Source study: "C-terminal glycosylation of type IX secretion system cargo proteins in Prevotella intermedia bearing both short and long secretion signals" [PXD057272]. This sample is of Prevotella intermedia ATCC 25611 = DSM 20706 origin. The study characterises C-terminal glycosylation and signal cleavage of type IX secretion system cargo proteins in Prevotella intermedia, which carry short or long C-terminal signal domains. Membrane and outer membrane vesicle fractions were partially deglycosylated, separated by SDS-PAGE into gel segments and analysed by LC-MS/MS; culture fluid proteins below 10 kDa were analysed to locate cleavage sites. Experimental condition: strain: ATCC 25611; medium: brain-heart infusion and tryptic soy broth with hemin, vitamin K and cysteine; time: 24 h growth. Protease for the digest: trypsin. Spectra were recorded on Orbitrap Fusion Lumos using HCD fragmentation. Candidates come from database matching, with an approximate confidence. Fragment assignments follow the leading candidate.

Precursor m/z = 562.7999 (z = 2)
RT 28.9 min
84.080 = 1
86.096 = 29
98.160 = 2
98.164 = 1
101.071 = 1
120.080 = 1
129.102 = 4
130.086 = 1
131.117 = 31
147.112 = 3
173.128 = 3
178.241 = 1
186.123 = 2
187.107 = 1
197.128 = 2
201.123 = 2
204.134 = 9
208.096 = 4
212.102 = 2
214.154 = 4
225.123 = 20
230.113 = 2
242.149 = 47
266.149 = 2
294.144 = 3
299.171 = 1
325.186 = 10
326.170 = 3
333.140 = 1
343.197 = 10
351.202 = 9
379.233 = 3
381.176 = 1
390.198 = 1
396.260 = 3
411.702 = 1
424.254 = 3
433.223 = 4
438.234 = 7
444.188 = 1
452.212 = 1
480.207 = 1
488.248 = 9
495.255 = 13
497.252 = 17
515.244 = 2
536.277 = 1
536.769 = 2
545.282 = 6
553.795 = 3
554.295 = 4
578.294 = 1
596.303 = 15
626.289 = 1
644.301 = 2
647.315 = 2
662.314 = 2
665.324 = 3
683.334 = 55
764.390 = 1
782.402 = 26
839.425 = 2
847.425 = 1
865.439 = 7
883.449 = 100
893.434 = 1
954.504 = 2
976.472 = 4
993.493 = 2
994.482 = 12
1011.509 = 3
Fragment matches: y1 +K (147.112), y2 +G (204.134), y3 +F (351.202), y4 +S (438.234), y5 +G (495.255), y6 +T (596.303), y7 +S (683.334), y8 +V (782.402), y9 +T (883.449), y10 +Q (1011.509), b2 +LQ (242.149), b3 +T (343.197), y1-18 (129.102), y1-17 (130.086), y2-18 (186.123), y2-17 (187.107), y6-18 (578.294), y7-18 (665.324), y8-18 (764.390), y9-18 (865.439), y9-18^2+ (433.223), y10-18 (993.493), y10-17 (994.482), y10-18^2+ (497.252), b2-17 (225.123), b3-18 (325.186), b3-17 (326.170), b4-18 (424.254), a2 (214.154), p-18^2+ (553.795), int(TV-28) (173.128), int(TV) (201.123), int(QT-18) (212.102), int(QT) (230.113), int(STGS) (333.140), imm K-17 (84.080), imm L/I (86.096), imm Q (101.071), imm F (120.080), p-18^2+ isotope (554.295)
Proposed sequence: LQTVSTGSFGK (prob. 0.99)
Mods: none
Mass error: -1.9 ppm
Matched intensity: 82%
Bonds covered: 10 of 10
Precursor neutral mass: 1123.585 Da
Order not fixed by the main ion series: none